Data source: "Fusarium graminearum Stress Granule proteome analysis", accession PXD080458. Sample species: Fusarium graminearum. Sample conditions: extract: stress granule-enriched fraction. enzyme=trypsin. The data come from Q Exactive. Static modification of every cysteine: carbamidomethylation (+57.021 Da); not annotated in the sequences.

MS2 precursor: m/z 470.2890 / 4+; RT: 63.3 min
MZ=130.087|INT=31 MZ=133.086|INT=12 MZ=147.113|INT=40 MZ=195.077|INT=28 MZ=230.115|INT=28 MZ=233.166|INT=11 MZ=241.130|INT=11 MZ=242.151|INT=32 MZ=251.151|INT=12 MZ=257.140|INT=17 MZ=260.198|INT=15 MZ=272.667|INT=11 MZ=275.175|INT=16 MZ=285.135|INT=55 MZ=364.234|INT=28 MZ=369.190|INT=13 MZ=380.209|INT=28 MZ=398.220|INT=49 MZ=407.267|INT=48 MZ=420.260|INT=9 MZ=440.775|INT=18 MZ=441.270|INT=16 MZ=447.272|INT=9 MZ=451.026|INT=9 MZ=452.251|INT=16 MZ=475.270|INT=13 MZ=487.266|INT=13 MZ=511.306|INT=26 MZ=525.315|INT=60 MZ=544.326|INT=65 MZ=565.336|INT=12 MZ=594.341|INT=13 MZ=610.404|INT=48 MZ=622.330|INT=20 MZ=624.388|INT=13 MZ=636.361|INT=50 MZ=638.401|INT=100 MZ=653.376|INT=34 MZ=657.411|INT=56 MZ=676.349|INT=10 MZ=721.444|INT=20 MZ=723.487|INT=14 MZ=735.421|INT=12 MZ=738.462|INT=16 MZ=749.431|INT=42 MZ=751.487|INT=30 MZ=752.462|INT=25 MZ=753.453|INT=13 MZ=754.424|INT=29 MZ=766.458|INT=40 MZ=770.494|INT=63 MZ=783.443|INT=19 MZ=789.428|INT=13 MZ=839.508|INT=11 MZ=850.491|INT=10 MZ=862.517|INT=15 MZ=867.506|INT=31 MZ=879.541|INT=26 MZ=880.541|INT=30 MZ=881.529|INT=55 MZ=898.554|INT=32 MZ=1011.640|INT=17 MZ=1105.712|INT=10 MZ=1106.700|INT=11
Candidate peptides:
#1 TQTRPLGIIQLLHFIK (prob. 99%)
Theoretical neutral mass: 1877.1251 Da; Error: +1.0 ppm; Intensity explained: 41%; Backbone bonds with an ion: 11 of 15; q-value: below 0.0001; Observed mass: 1877.127 Da
Ion assignments:
130.087	y1-NH3
147.113	y1
230.115	b2
260.198	y2
272.667	y4^2+
364.234	int(LLH)
398.220	int(LHF)
407.267	y3
441.270	y7-NH3^2+
487.266	b4
511.306	int(LLHF)
544.326	y4
657.411	y5
754.424	b7
770.494	y6
839.508	a8
867.506	b8
880.541	y15-NH3^2+
881.529	y7-NH3
898.554	y7
1011.640	y8